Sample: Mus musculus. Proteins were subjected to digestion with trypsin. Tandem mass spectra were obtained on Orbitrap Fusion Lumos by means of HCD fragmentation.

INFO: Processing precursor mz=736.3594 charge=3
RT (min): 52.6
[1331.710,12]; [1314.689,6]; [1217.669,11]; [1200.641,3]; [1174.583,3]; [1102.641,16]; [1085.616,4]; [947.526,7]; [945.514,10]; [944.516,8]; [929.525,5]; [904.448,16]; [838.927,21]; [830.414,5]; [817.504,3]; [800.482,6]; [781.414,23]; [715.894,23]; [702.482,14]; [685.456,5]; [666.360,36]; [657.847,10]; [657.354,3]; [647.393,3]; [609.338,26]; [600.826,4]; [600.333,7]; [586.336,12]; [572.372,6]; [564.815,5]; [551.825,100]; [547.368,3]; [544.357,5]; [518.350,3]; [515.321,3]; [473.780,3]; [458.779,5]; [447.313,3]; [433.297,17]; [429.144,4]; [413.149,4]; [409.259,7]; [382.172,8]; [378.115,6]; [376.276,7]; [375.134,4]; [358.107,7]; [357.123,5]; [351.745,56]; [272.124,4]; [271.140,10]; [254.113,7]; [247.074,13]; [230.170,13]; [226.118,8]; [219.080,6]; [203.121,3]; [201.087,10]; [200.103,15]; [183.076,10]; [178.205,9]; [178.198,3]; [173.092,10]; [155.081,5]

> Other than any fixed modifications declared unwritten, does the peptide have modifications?
Yes, it bears a TMT 6/10/11-plex tag on K18.

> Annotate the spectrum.
376.28 y1 +K(tmt), 433.30 y2 +G, 702.48 y4 +LR, 351.75 y4(2+), 817.50 y5 +D, 409.26 y5(2+), 473.78 y6(2+) +E, 1102.64 y8 +GV, 551.83 y8(2+), 1217.67 y9 +D, 609.34 y9(2+), 1331.71 y10 +N, 666.36 y10(2+), 715.89 y11(2+) +V, 781.41 y12(2+) +M, 838.93 y13(2+) +D, 904.45 y14(2+) +M, 201.09 b2 +EA, 272.12 b3 +A, 572.37 y3-NH3, 685.46 y4-NH3, 800.48 y5-NH3, 929.53 y6-NH3, 1085.62 y8-NH3, 1200.64 y9-NH3, 600.33 y9-H2O(2+), 600.83 y9-NH3(2+), 1314.69 y10-NH3, 657.35 y10-H2O(2+), 657.85 y10-NH3(2+), 830.41 y13-NH3(2+), 183.08 b2-H2O, 254.11 b3-H2O, 382.17 b4-H2O, 173.09 a2, 200.10 int. AQ, 219.08 int. MD-CO, 247.07 int. MD, 271.14 int. AAQ, 375.13 int. QMD, 378.12 int. MDM, 230.17 whole tag

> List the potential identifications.
EAAQMDMVNDGVEDLRGK(tmt)
Estimated probability: 99%

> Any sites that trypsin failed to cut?
Cleavage was missed after R16, for a total of 1.

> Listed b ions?
b2 and b3.

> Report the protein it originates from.
Glutathione S-transferase P 1 (Gstp1, P19157), residues 86 to 103.